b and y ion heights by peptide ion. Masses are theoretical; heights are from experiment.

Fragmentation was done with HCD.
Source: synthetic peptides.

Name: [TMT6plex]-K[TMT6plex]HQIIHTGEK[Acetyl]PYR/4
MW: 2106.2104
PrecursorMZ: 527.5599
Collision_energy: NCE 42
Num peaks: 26
175.119 220 y1
218.121 20 y3 2+
284.853 100 b3 3+
294.218 30 b1 2+
303.174 20 y4 2+
322.548 50 b4 3+
338.182 50 y2
362.747 220 b2 2+
405.929 20 b6 3+
426.776 999 b3 2+
435.235 300 y3
483.318 759 b4 2+
501.633 30 b9 3+
515.259 20 y8 2+
539.860 420 b5 2+
587.428 30 b1
605.341 190 y4
608.390 80 b6 2+
724.487 30 b2
734.383 70 y5
751.946 40 b9 2+
791.405 270 y6
852.546 30 b3
892.452 210 y7
965.630 30 b4
1029.511 90 y8

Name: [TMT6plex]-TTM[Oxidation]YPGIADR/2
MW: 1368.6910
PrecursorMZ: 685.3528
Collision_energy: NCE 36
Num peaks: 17
175.119 999 y1
290.146 50 y2
331.218 230 b1
361.183 60 y3
432.266 180 b2
474.267 30 y4
531.289 60 y5
579.301 160 b3
628.341 460 y6
742.364 210 b4
791.405 230 y7
896.439 160 b6
938.440 20 y8
1009.523 50 b7
1039.488 50 y9
1080.560 20 b8
1195.587 80 b9

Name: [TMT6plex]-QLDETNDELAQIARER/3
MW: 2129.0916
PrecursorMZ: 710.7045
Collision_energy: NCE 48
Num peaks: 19
175.119 719 y1
304.162 170 y2
322.696 30 y5 2+
358.229 979 b1
386.725 50 y6 2+
422.243 40 y7 2+
471.313 360 b2
478.785 70 y8 2+
531.300 60 y4
543.307 50 y9 2+
586.340 999 b3
644.384 50 y5
708.365 20 y12 2+
715.382 470 b4
816.430 120 b5
843.480 40 y7
930.473 60 b6
1045.500 160 b7
1174.542 40 b8

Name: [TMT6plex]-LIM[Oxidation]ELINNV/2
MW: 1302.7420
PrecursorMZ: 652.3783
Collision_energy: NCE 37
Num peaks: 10
118.086 20 y1
232.129 110 y2
343.254 140 b1
346.172 50 y3
456.338 260 b2
603.374 190 b3
732.416 999 b4
845.500 669 b5
958.584 140 b6
1072.627 40 b7

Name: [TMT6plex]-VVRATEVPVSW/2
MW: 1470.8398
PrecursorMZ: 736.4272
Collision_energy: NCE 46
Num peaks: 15
205.097 759 y1
292.129 480 y2
329.239 480 b1
378.750 120 b5 2+
428.307 260 b2
443.271 999 b6 2+
488.250 20 y4
492.806 120 b7 2+
541.332 170 b8 2+
584.408 70 b3
590.866 10 b9 2+
655.445 20 b4
756.493 50 b5
885.536 360 b6
984.604 50 b7

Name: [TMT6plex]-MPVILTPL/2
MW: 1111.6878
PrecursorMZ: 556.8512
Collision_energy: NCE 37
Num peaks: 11
132.102 20 y1
229.155 999 y2
330.202 60 y3
361.211 370 b1
443.286 10 y4
458.263 100 b2
556.370 40 y5
557.332 470 b3
670.416 579 b4
783.500 330 b5
884.548 110 b6

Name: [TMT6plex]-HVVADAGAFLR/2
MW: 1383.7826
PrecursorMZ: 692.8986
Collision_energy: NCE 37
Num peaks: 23
175.119 460 y1
288.203 30 y2
367.229 480 b1
376.219 60 b5 2+
411.737 60 b6 2+
435.271 20 y3
440.248 200 b7 2+
466.298 310 b2
475.766 40 b8 2+
549.301 20 b9 2+
563.330 40 y5
565.366 190 b3
634.367 999 y6
636.403 60 b4
749.394 110 y7
751.430 340 b5
820.431 190 y8
822.467 60 b6
879.489 140 b7
919.500 450 y9
950.526 260 b8
1018.568 519 y10
1097.594 100 b9

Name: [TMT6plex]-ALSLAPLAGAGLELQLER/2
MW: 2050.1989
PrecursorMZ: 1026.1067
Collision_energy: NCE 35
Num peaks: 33
175.119 150 y1
301.207 330 b1
304.162 20 y2
414.291 260 b2
417.246 30 y3
501.323 480 b3
545.304 30 y4
614.407 500 b4
658.388 130 y5
685.445 669 b5
782.497 20 b6
787.431 20 y6
895.581 80 b7
900.515 20 y7
957.536 60 y8
966.619 70 b8
1023.640 30 b9
1028.573 40 y9
1085.595 160 y10
1094.677 40 b10
1151.699 40 b11
1156.632 130 y11
1264.783 20 b12
1269.716 60 y12
1366.769 999 y13
1393.825 30 b13
1437.806 360 y14
1506.909 20 b14
1550.890 120 y15
1634.968 10 b15
1637.922 220 y16
1751.006 130 y17
1877.094 30 b17

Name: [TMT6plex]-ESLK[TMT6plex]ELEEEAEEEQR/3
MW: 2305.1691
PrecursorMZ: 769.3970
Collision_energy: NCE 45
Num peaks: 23
175.119 889 y1
303.178 999 y2
359.213 589 b1
432.220 280 y3
446.245 649 b2
458.797 210 b4 2+
523.318 549 b5 2+
559.329 330 b3
561.263 320 y4
579.860 240 b6 2+
644.382 450 b7 2+
690.305 70 y5
708.903 370 b8 2+
761.342 320 y6
773.424 390 b9 2+
808.943 100 b10 2+
916.587 30 b4
1019.428 160 y8
1045.629 40 b5
1148.470 80 y9
1158.714 10 b6
1261.554 110 y10
1390.597 60 y11

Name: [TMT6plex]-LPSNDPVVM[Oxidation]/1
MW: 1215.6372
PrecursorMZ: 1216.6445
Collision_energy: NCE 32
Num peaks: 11
265.122 40 y2
343.254 330 b1
440.307 20 b2
461.243 90 y4
527.339 40 b3
641.382 70 b4
756.409 999 b5
853.462 40 b6
874.398 80 y8
952.530 170 b7
1051.599 160 b8